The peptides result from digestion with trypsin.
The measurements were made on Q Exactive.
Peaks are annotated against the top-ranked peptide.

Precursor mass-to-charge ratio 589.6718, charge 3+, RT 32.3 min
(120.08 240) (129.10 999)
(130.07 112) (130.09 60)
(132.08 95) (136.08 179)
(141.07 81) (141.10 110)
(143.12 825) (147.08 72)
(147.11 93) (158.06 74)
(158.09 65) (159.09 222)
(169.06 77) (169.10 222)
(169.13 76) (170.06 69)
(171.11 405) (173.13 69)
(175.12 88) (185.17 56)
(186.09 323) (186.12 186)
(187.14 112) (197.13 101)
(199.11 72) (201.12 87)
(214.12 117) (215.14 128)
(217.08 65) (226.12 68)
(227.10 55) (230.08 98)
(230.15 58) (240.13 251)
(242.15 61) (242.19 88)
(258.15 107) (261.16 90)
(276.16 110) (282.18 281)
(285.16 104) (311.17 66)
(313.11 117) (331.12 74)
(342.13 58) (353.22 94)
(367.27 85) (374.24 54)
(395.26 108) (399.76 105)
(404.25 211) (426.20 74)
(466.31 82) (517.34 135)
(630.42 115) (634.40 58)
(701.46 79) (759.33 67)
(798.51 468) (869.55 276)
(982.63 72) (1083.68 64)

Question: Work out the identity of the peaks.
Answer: y1-H2O+ = 129.10; a2+ = 143.12; y7+ = 798.51; b2+ = 171.11; internal IAP = 282.18; y8+ = 869.55; internal APA = 240.13; y3+ = 404.25; y4+ = 517.34; internal NDT-H2O = 313.11; y5+ = 630.42; y2+ = 276.16; internal PALI = 395.26; y2-H2O+ = 258.15; y7++ = 399.76; internal VAN = 285.16; internal IAPA = 353.22; y1+ = 147.11; y6+ = 701.46; internal NDT = 331.12; y9+ = 982.63; y10+ = 1083.68; b3+ = 242.15; y1-NH3+ = 130.09

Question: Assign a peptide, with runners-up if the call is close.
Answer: AVANVNDTIAPALIKEK (prob. 99%)

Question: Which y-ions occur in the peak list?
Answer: y1, y2, y3, y4, y5, y6, y7, y8, y9 and y10.

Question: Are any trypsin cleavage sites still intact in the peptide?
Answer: The peptide has 1, after K15.